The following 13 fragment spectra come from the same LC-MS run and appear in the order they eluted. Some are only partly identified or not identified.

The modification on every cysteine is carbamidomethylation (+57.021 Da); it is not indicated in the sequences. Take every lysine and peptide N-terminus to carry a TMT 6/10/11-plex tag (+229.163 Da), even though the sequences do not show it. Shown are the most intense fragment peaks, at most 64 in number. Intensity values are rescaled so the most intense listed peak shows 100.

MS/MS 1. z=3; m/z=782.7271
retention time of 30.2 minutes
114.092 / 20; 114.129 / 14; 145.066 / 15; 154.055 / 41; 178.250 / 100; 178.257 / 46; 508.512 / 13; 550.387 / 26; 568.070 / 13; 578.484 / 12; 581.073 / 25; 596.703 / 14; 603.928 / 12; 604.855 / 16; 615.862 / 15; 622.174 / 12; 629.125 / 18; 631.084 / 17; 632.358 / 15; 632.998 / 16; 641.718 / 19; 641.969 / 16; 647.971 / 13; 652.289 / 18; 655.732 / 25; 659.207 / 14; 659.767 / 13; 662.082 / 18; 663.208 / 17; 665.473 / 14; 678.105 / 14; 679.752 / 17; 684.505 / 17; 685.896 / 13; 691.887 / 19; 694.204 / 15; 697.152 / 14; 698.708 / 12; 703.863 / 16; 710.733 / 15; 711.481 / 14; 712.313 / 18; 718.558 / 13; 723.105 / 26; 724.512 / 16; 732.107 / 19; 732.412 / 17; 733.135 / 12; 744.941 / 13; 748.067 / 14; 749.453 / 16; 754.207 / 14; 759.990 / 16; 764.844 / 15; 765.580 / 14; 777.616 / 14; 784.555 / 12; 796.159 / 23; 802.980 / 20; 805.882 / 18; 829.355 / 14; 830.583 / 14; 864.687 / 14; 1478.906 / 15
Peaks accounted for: -
Candidate: unidentified

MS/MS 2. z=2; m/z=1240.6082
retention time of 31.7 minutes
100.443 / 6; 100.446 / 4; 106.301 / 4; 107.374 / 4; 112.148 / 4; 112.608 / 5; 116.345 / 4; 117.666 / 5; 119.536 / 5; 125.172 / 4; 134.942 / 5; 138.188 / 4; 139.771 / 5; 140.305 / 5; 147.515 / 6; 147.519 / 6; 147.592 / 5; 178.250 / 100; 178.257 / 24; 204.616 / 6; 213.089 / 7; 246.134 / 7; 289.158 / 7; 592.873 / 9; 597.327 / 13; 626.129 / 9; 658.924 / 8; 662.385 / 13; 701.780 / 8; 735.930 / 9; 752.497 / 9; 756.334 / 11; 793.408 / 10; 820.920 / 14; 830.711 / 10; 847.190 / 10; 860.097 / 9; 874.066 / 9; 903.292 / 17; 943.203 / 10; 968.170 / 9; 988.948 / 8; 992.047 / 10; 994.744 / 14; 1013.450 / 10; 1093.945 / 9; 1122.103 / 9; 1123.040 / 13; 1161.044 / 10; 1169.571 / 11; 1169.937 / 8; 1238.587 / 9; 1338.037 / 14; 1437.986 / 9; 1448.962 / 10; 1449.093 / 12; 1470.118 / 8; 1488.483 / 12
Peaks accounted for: -
Candidate: unknown

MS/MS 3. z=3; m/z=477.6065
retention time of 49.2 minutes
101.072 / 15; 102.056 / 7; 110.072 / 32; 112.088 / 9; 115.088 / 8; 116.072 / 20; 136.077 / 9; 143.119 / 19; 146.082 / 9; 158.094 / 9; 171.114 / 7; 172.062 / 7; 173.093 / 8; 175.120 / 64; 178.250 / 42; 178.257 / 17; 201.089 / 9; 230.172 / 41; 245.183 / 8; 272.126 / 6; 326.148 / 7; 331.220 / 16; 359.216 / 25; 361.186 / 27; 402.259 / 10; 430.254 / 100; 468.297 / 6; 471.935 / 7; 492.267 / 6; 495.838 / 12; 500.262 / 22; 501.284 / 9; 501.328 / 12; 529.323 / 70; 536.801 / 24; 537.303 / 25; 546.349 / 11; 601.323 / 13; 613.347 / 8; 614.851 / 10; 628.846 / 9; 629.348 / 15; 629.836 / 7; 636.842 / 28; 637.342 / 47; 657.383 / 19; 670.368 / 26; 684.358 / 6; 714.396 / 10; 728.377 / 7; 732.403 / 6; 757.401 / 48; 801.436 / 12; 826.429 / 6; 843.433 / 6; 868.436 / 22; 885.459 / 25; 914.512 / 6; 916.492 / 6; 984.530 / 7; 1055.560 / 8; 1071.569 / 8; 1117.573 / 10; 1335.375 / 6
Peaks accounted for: y1 +R (175.120), y3 +GE (361.186), y9^2+ (501.284), y10^2+ +A (536.801), b1 +E (359.216), b2 +A (430.254), b3 +V (529.323), b4 +Q (657.383), b6 +SG (801.436), b10^2+ (628.846), y1-NH3 (158.094), y4-NH3 (500.262), y5-NH3 (613.347), y6-NH3 (670.368), y7-NH3 (757.401), y8-NH3 (885.459), y9-NH3 (984.530), y10-NH3 (1055.560), a1 (331.220), a2 (402.259), a3 (501.328), p-NH3^3+ (471.935), int(AV-CO) (143.119), int(AV) (171.114), immonium Q (101.072), immonium E (102.056), immonium R-NH3 (112.088), cleaved tag (230.172), y10^2+ 13C (537.303)
Candidate: EAVQSGLRGER 0.99
Modifications: only the fixed ones; Intensity explained: 61%; Stretches of unproven order: S5-G6, L7-R8, G9-E10

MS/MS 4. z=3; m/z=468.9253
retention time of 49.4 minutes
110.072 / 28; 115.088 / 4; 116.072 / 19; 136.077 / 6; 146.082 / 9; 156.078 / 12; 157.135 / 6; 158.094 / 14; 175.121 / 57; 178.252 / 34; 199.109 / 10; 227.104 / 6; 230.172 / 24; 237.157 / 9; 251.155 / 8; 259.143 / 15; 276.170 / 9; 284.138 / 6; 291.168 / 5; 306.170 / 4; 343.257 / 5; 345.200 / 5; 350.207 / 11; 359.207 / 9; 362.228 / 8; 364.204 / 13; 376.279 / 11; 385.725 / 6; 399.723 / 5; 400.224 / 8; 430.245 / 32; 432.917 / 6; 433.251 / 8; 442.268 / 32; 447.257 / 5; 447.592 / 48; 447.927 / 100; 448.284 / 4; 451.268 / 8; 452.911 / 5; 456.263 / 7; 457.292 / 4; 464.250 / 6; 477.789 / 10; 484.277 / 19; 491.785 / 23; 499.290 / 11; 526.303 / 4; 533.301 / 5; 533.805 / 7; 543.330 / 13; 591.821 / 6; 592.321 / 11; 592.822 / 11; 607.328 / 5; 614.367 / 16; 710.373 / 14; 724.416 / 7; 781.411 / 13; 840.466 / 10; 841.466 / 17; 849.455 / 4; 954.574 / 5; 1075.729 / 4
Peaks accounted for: y1 +R (175.121), y2 +T (276.170), y5 +IAM[Oxidation] (607.328), b1 +D (345.200), b2^2+ +R (251.155), b4^2+ +PE (364.204), b5^2+ +A (399.723), b6^2+ +I (456.263), b7^2+ +A (491.785), y1-NH3 (158.094), y2-NH3 (259.143), y3-CH4SO (359.207), y4-CH4SO (430.245), y5-CH4SO (543.330), y6-CH4SO (614.367), y8-CH4SO (840.466), b2-NH3 (484.277), b3-NH3^2+ (291.168), b4-NH3 (710.373), b5-NH3 (781.411), b6-H2O^2+ (447.257), p-CH4SO^3+ (447.592), cleaved tag (230.172)
Candidate: DRPEAIAM[Oxidation]TR 0.98
Modifications: oxidation on M8; Intensity explained: 44%; Stretches of unproven order: P3-E4

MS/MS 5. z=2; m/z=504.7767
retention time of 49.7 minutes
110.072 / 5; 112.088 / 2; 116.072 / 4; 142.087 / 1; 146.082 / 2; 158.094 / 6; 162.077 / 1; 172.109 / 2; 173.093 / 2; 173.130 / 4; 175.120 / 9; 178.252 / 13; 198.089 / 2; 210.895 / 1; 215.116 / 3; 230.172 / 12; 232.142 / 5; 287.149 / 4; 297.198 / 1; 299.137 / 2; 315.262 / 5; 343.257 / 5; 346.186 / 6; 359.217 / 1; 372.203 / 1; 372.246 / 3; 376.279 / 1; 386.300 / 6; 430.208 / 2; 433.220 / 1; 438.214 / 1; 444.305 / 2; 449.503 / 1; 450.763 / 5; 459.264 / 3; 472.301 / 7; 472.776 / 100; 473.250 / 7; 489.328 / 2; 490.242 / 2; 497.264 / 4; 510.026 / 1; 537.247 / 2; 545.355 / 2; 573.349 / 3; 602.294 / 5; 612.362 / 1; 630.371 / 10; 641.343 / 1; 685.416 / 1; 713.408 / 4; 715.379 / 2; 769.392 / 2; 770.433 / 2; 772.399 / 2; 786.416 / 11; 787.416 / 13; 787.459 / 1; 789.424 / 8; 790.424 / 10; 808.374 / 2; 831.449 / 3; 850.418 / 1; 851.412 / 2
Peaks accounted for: y1 +R (175.120), y2 +G (232.142), y5 +TGM[Oxidation] (537.247), b1 +L (343.257), b2 +E (472.301), b3 +T (573.349), b4 +G (630.371), y1-NH3 (158.094), y2-NH3 (215.116), y4-CH4SO (372.203), y5-CH4SO (473.250), y6-CH4SO (602.294), b4-H2O (612.362), b5-CH4SO (713.408), b6-CH4SO (770.433), a1 (315.262), a2 (444.305), a3 (545.355), p-CH4SO^2+ (472.776), immonium R-NH3 (112.088), cleaved tag (230.172)
Candidate: LETGM[Oxidation]GR 0.85
Modifications: oxidation on M5; Intensity explained: 57%; Stretches of unproven order: none

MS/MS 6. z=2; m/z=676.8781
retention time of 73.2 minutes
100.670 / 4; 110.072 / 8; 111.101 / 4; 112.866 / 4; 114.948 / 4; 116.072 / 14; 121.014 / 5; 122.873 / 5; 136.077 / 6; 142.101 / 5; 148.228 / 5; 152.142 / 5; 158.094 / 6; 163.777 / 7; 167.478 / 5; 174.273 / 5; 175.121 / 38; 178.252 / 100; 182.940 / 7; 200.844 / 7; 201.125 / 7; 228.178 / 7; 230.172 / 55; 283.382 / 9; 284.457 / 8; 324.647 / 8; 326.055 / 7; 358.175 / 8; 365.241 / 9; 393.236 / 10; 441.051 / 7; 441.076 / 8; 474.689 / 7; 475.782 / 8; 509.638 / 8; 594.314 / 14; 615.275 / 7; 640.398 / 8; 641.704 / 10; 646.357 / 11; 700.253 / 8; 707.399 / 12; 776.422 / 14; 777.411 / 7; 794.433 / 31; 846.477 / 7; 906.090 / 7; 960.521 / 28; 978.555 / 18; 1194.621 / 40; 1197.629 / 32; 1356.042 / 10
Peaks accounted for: y1 +R (175.121), y6 (646.357), y8 +SI (846.477), y9 +N (960.521), b1 +Y (393.236), b3 +NS (594.314), b4 +I (707.399), b5 +S (794.433), b7 +IA (978.555), y1-NH3 (158.094), y3-NH3 (358.175), b5-H2O (776.422), b5-NH3 (777.411), a1 (365.241), immonium Y (136.077), cleaved tag (230.172)
Candidate: YNSISIAAER 0.95
Modifications: only the fixed ones; Intensity explained: 41%; Stretches of unproven order: I6-A7, A8-E9

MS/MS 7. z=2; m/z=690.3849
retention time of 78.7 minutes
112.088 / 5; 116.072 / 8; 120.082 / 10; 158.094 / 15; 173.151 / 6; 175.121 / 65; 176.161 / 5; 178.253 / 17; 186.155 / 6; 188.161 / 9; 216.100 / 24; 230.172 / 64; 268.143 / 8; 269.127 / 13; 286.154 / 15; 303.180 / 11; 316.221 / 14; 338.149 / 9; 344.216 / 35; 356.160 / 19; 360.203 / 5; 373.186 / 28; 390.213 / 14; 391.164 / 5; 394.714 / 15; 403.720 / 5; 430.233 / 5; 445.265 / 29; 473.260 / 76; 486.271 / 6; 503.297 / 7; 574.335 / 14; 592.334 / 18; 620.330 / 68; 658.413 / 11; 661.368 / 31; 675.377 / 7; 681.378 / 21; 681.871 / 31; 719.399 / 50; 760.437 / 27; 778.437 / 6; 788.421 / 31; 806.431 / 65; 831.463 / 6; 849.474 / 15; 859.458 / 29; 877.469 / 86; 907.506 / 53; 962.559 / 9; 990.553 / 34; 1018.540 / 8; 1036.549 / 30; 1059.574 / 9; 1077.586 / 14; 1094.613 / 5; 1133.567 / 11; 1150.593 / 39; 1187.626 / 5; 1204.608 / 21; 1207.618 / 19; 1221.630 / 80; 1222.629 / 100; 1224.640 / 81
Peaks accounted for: y1 +R (175.121), y4 +ASG (390.213), y5 +I (503.297), y9 (1036.549), b1 +N (344.216), b5 (877.469), b6 +I (990.553), y1-NH3 (158.094), y4-NH3 (373.186), y5-NH3 (486.271), y9-H2O (1018.540), b5-H2O (859.458), b9-H2O (1187.626), a1 (316.221), a5 (849.474), a6 (962.559), p-H2O^2+ (681.378), p-NH3^2+ (681.871), int(ASG) (216.100), immonium R-NH3 (112.088), cleaved tag (230.172)
Candidate: NYQELIASGR 0.45; NYQELISAGR 0.15
Two adjacent residues could be the other way round.

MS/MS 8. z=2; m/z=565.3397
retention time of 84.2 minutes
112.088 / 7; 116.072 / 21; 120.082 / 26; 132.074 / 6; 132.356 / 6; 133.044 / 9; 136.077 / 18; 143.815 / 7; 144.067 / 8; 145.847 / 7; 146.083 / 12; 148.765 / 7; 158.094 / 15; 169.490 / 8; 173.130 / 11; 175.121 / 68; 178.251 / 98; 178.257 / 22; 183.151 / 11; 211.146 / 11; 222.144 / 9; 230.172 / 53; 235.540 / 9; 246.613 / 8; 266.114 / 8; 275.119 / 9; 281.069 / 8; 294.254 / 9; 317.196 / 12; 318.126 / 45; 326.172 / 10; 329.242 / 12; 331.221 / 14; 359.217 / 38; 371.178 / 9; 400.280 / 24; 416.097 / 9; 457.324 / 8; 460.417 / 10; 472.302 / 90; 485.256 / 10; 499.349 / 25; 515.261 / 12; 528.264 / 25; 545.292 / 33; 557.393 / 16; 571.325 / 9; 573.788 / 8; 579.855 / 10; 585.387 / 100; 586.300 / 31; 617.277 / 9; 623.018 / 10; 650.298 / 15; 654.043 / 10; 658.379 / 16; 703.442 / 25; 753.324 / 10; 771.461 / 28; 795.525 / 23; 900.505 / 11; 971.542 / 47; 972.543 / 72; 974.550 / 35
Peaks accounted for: y1 +R (175.121), y4 +PIC (545.292), y5 +I (658.379), y6 +L (771.461), b1 +E (359.217), b2 +L (472.302), b3 +I (585.387), b5 +PI (795.525), y1-NH3 (158.094), y2-NH3 (318.126), y4-NH3 (528.264), a1 (331.221), a3 (557.393), int(PIC) (371.178), immonium R-NH3 (112.088), immonium C(cam) (133.044), cleaved tag (230.172)
Candidate: ELIPICR 0.70

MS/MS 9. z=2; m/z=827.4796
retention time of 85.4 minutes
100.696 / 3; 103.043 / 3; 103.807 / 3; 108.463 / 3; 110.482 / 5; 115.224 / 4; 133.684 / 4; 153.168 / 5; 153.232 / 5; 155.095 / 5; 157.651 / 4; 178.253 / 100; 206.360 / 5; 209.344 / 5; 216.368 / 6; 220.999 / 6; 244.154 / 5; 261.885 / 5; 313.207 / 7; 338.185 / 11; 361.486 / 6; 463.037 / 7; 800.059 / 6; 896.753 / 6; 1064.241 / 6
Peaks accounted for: -
Candidate: unknown

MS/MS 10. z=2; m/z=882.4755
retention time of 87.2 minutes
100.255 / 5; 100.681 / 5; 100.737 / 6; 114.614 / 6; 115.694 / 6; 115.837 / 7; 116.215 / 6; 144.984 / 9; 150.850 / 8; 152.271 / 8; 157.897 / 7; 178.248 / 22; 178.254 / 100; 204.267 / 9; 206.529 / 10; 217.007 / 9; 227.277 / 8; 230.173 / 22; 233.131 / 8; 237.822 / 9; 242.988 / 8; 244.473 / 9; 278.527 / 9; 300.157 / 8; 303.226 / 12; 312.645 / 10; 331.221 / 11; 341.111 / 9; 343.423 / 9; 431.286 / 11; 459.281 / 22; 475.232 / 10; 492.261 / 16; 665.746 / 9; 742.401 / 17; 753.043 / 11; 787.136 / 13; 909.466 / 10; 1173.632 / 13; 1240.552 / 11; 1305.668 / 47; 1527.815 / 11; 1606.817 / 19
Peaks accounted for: y4 (492.261), y8 (909.466), y12 (1305.668), b1 +T (331.221), b2 +Q (459.281), b5 +PGE (742.401), b9 (1173.632), y4-NH3 (475.232), a1 (303.226), a2 (431.286), int(GEI) (300.157), cleaved tag (230.173)
Candidate: TQPGEIFNGVPYGR 0.85
Modifications: only the fixed ones; Intensity explained: 35%; Stretches of unproven order: P3-E5, F7-G9, P11-R14

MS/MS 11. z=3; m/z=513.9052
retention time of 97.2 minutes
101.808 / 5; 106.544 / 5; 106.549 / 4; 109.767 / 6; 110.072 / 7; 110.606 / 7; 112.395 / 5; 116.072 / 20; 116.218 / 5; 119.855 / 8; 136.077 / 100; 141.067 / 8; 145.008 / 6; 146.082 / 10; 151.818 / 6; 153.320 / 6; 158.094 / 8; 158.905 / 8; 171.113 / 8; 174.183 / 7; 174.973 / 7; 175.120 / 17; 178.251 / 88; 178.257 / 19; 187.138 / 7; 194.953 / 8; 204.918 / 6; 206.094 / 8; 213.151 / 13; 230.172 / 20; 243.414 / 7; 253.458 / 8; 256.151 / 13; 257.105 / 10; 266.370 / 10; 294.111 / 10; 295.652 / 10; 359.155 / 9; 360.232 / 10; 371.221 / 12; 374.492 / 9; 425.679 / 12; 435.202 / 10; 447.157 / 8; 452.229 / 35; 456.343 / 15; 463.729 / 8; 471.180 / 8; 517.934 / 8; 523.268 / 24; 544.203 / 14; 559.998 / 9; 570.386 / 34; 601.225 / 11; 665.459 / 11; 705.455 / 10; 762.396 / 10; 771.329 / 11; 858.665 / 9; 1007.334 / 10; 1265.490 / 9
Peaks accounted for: -
Candidate: unknown

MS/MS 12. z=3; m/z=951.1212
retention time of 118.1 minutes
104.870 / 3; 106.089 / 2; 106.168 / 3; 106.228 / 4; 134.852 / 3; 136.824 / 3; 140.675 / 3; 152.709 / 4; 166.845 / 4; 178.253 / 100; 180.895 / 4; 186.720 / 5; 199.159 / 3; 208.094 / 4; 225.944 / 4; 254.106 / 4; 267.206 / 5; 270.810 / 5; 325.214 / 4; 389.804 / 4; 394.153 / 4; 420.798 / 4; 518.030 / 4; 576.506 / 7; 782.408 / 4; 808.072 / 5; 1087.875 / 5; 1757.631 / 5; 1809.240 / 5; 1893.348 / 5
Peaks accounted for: -
Candidate: unknown

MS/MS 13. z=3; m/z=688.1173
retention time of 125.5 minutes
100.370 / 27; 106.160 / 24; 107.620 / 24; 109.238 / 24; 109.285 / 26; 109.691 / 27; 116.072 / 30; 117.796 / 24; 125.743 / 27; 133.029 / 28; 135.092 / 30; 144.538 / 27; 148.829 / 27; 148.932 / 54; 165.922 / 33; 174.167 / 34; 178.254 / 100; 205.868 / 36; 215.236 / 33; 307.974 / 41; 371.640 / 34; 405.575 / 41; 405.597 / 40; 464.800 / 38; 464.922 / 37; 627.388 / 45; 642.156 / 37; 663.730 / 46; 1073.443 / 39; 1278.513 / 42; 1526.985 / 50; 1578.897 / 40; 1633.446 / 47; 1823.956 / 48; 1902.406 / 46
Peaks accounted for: -
Candidate: no reliable match

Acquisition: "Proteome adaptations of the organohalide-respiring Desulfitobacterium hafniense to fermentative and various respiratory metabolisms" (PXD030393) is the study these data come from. Source organism: Desulfitobacterium hafniense DCB-2. Conditions of this sample: strain: DCB-2; material: cells; extract: OFF-Gel peptide fraction; fraction: 08. enzyme=trypsin. Tandem mass spectra were obtained on Orbitrap Fusion Lumos by means of HCD fragmentation.